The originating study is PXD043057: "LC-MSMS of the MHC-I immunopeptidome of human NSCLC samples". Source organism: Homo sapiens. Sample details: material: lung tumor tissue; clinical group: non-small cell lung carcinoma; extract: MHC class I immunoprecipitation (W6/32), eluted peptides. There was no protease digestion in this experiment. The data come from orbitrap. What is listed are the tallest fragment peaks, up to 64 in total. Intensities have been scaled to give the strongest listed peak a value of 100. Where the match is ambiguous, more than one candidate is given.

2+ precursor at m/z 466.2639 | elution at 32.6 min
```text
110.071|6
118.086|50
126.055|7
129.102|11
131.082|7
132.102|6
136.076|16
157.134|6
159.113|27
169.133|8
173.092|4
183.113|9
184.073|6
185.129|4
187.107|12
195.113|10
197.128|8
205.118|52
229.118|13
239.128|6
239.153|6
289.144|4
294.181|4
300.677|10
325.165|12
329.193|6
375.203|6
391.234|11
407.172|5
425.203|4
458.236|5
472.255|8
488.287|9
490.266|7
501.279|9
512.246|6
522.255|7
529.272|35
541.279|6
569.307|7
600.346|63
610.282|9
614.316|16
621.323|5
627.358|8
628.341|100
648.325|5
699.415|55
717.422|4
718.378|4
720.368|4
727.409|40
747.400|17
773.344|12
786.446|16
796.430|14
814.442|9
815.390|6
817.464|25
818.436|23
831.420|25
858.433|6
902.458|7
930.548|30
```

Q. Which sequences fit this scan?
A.
#1 TAREAVVSV (very high, 99%)

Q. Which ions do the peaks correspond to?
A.
* 118.09 = y1
* 205.12 = y2
* 173.09 = b2
* 329.19 = b3
* 458.24 = b4
* 529.27 = b5
* 628.34 = b6
* 727.41 = b7
* 814.44 = b8
* 187.11 = y2-18
* 512.25 = b5-17
* 796.43 = b8-18
* 501.28 = a5
* 600.35 = a6
* 699.42 = a7
* 786.45 = a8

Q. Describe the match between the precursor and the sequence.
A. We calculate m/z 466.2640, so the error is -0.2 ppm.

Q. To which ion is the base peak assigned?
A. The identity of the m/z 628.341 peak is b6: the first 6 residues (TAREAV), charge 1+.